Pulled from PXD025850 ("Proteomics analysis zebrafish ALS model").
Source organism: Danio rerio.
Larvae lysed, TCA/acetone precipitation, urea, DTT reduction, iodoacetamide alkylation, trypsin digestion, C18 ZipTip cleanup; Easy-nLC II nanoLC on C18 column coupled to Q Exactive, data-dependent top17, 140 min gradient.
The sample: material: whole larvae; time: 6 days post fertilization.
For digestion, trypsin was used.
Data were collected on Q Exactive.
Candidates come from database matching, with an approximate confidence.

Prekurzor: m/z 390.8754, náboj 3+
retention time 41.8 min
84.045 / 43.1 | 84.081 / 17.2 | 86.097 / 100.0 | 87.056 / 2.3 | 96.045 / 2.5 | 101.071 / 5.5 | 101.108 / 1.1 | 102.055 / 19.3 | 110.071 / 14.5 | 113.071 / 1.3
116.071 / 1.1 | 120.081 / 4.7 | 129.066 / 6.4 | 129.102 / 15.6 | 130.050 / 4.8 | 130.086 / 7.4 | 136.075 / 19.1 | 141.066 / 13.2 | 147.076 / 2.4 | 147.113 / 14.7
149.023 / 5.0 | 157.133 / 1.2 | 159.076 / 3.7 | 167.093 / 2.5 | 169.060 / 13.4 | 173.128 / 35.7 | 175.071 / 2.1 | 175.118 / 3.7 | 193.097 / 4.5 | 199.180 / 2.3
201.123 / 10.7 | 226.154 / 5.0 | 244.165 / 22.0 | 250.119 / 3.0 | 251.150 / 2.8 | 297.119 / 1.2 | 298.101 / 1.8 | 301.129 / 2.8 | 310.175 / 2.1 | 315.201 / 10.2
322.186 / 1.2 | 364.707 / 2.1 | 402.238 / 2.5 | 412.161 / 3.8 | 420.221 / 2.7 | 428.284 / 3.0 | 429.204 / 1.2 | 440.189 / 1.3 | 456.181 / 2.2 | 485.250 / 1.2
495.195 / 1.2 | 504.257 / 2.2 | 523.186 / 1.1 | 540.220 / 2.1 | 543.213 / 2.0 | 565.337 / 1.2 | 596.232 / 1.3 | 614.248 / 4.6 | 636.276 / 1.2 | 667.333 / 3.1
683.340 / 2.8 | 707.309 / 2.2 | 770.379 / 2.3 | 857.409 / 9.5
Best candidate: ISISSSGHSAPK
How sure: almost certain
Precursor error: +0.3 ppm | Bond coverage: 8 of 11 | Species: Danio rerio | Neutral mass: 1169.604 Da | Residues the ladder does not order: I1-S2, S6-H8
Interpreted peaks: 84.081 -> immonium K-NH3 | 86.097 -> immonium L/I | 101.108 -> immonium K | 110.071 -> immonium H | 129.102 -> y1-H2O | 130.086 -> y1-NH3 | 141.066 -> SA-H2O internal | 147.076 -> SS-CO internal | 147.113 -> y1 | 159.076 -> SA internal | 173.128 -> a2 | 175.071 -> SS internal | 201.123 -> b2 | 226.154 -> y2-H2O | 244.165 -> y2 | 315.201 -> y3 | 402.238 -> y4 | 429.204 -> y9^2+ | 683.340 -> y7 | 770.379 -> y8 | 857.409 -> y9